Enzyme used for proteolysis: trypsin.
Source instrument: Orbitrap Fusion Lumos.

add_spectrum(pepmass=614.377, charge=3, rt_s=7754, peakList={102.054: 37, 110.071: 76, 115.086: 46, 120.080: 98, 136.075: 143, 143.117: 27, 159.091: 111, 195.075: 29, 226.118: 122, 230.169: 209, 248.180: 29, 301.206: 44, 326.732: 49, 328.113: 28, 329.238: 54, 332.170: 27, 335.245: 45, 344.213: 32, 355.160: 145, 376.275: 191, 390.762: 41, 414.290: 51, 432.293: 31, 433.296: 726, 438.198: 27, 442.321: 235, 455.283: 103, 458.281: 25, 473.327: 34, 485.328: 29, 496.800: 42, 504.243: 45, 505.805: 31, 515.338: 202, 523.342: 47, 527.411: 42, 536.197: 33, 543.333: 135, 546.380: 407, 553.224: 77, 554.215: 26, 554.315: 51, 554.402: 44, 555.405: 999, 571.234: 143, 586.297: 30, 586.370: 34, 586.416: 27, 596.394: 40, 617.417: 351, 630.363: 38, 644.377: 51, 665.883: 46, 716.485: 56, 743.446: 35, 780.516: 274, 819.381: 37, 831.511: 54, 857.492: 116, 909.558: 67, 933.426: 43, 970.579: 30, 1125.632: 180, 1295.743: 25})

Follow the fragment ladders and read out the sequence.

With a charge of 3+, the precursor at m/z 614.377 amounts to 1840.109 Da as a neutral molecule.

Reading the y ions from the C-terminus, with water plus a proton (19.018) as the start:
y1 376.275: +357.257 = K(+229.16)
y2 433.296: +57.021 = G
y3 546.380: +113.084 = L/I
y4 617.417: +71.037 = A
y5 716.485: +99.068 = V
y6 831.511: +115.026 = D
Spacing between the final y ion and MH+: 1009.61 = an unresolved gap

b ions in order from the N-terminus, measured from a proton (1.007):
b1 329.238: +328.231 = V with the terminal +229.16
b2 442.321: +113.083 = L/I
b3 555.405: +113.084 = L/I
b5 780.516: +225.111 = a mass that would fit P + Q
b6 909.558: +129.042 = E
b8 1125.632: +216.074 = a mass that would fit D + T, or E + S
b10 1295.743: +170.111 = a mass that would fit A + V, or G + L/I
Beyond the last b ion, up to the whole peptide (MH+, less water): 527.36 = an unresolved gap

Across the two ladders, b 909.558 to the complement of y 831.511: 101.05 = T

Partial sequence: [TMT6plex]-VLL<225.111>ETDVALGK[TMT6plex]. Any L could be I.

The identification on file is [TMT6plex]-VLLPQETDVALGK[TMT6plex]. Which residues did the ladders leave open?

225.111 = PQ (calculated 225.111)
The peptide's calculated mass is 1840.108 Da.

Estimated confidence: 0.99
Interpreted peaks:
E immonium 102.05
internal PQ 226.12
intact tag 230.17
b1 329.24
internal PQE 355.16
y1 376.28
y2 433.30
b2 442.32
a3 527.41
y3 546.38
b3 555.41
internal PQETD 571.23
y4 617.42
y5 716.49
b5 780.52
y6 831.51
b6 909.56
b8 1125.63
b10 1295.74